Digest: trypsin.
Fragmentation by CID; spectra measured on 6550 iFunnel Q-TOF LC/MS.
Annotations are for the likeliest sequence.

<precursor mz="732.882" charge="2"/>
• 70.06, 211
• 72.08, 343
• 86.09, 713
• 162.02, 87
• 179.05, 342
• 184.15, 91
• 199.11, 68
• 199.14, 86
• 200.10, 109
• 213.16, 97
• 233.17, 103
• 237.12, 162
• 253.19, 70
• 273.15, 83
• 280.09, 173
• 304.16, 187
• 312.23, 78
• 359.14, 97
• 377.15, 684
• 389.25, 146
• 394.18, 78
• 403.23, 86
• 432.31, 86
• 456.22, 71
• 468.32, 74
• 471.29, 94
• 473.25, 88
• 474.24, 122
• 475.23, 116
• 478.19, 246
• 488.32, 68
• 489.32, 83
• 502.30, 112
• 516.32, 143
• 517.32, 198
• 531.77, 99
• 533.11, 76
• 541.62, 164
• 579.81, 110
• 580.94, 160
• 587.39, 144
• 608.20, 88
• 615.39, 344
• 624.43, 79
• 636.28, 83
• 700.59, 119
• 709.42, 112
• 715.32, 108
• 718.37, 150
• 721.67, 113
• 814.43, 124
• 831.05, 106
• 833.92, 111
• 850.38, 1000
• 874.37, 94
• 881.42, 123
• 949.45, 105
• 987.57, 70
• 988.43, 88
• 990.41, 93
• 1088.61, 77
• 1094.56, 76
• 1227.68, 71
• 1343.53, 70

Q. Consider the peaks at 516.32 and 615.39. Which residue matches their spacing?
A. A gap of 99.07 fits valine (V), residue mass 99.07.

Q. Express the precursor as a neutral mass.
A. That works out to 1463.749 Da: (m/z − 1.00728) × 2.

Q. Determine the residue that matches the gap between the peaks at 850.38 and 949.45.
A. The residue mass of valine (V) is 99.07, which matches the gap of 99.07.

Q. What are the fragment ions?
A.
imm(P): 70.06
imm(V): 72.08
imm(L/I): 86.09
y1+: 179.05
internal TP: 199.11
internal VL: 213.16
y2+: 280.09
internal FGV: 304.16
b3+: 312.23
y3-H2O+: 359.14
y3+: 377.15
internal PGAFT: 474.24
y4+: 478.19
a5+: 488.32
b5+: 516.32
a6+: 587.39
b6+: 615.39
y8+: 850.38
y9+: 949.45
b10+: 987.57
b11+: 1088.61

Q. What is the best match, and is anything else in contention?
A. VVLFGVPGAFTPTC[Carbamidomethyl]
Probability correct: 99%
Other candidates: none close

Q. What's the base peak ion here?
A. At m/z 850.38: y8+, corresponding to the last 8 residues (PGAFTPTC), charge 1+.

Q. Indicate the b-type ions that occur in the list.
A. b3, b5, b6, b10 and b11.

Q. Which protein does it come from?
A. Glutaredoxin-dependent peroxiredoxin (L484_001936, W9SEV0, Morus notabilis), residues 38 to 51.